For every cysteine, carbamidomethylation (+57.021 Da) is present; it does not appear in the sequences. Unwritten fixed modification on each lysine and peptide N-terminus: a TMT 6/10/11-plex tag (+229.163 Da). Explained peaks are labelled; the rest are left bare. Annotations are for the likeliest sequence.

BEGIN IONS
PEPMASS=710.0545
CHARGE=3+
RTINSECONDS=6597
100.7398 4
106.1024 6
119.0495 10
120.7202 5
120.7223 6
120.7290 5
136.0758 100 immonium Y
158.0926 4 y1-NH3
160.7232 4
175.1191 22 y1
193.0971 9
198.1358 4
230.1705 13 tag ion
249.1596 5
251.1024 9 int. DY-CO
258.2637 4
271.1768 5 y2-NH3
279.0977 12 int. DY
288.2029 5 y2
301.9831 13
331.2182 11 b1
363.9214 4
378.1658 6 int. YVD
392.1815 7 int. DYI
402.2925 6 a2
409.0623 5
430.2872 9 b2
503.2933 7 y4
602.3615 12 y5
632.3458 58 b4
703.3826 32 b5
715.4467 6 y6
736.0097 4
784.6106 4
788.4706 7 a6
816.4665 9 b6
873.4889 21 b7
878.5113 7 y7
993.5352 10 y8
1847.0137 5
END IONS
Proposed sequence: TVSDALGYVDYIVQSLR (99%)
Modifications: only the fixed ones | Chemical formula: C93[13C]4H155N22[15N]O30 | Theoretical neutral mass: 2127.1415 Da | Matched intensity: 79% | Bonds covered: 13 of 16 | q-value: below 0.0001 | Stretches of unproven order: S3-D4, Y8-V9, Q14-S15

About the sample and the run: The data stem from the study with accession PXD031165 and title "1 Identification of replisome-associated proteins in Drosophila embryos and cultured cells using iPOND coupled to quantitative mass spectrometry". The sample was sourced from Drosophila melanogaster. Conditions of this sample: material: whole embryos; time: 3-5 h after egg laying (post-MZT); extract: iPOND streptavidin pull-down of EdU-labelled nascent chromatin; multiplexed conditions: EdU pulse and thymidine chase replicates. Digest: trypsin. Ion dissociation was performed by HCD.